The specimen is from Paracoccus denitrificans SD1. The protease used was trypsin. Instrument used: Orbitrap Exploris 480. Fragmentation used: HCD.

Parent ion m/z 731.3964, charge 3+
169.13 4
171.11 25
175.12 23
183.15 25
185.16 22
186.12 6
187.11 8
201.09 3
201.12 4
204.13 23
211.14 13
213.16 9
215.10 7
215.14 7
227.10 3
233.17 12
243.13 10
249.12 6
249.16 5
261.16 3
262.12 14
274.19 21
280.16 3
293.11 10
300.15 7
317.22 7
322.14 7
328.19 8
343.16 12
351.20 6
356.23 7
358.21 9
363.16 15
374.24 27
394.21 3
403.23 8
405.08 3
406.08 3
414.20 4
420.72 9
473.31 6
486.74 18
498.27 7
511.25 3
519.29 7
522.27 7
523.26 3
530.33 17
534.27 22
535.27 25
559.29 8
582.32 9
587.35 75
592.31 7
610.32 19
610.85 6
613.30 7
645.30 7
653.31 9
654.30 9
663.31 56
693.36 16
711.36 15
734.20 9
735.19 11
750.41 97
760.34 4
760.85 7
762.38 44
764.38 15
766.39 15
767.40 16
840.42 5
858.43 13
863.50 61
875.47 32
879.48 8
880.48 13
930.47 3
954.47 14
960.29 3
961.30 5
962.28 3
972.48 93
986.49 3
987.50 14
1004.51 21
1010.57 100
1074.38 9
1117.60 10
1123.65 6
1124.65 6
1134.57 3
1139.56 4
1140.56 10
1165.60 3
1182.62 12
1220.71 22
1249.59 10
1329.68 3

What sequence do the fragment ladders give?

Precursor: m/z 731.3964; charge: 3+; neutral mass: 2191.167 Da.

y series read C-terminus first; origin at water plus a proton (19.018):
y2 204.13: +185.11 = a mass that would fit G + K
y3 317.22: +113.09 = L/I
y4 374.24: +57.02 = G
y5 473.31: +99.07 = V
y6 530.33: +57.02 = G
y7 587.35: +57.02 = G
y8 750.41: +163.06 = Y
y9 863.50: +113.09 = L/I
y10 1010.57: +147.07 = F
y11 1123.65: +113.08 = L/I
y12 1220.71: +97.06 = P
Delta mass, final y ion to intact peptide (MH+): 971.46 = an unread stretch

From the N-terminus, the b series, with one proton (1.007) as its origin:
b2 171.11: +170.10 = a mass that would fit A + V, or G + L/I
b3 300.15: +129.04 = E
b? 414.20: +114.05 = perhaps N, or G + G
b? 511.25: +97.05 = P
b? 610.32: +99.07 = V
b? 711.36: +101.04 = T
b? 858.43: +147.07 = F
b? 972.48: +114.05 = N
b? 1182.62: +210.14 = a mass that would fit L/I + P
b? 1329.68: +147.06 = F

That gives [gap 170.10]E[gap 114.05]PVTFNPLFLYGGVGL[gap 185.11]; these steps do not settle the rest. Any L could be I.

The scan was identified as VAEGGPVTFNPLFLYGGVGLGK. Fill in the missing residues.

The gap of 170.10 is VA, calculated 170.106.
The gap of 114.05 is GG, calculated 114.043.
The gap of 185.11 is GK, calculated 185.116.
Its calculated mass is 2191.168 Da, and the precursor gives 2191.167.

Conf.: high
Explained peaks: b2 = 171.11; internal PL-CO = 183.15; y2-H2O = 186.12; y2-NH3 = 187.11; internal AE = 201.09; internal VT = 201.12; y2 = 204.13; internal PL = 211.14; internal LF-CO = 233.17; internal TF = 249.12; internal LF = 261.16; internal FN = 262.12; b3 = 300.15; y3 = 317.22; y4-H2O = 356.23; internal PLF = 358.21; internal TFN = 363.16; y4 = 374.24; b5 = 414.20; y5 = 473.31; b6 = 511.25; y6 = 530.33; internal PVTFN = 559.29; y7 = 587.35; b7-H2O = 592.31; b7 = 610.32; y12++ = 610.85; b8-H2O = 693.36; b8 = 711.36; y8 = 750.41; b9-H2O = 840.42; b9 = 858.43; y9 = 863.50; b10-H2O = 954.47; b10 = 972.48; y10 = 1010.57; y11 = 1123.65; y11 M+1 = 1124.65; b12 = 1182.62; y12 = 1220.71; b13 = 1329.68
Apparently also in the isolation window: SAYEMILMAFER, charge 2, m/z 730.85; its peaks: y1 = 175.12; b3 = 322.14; y4 = 522.27; y5 = 653.31; y6 = 766.39; y7 = 879.48; y9 = 1139.56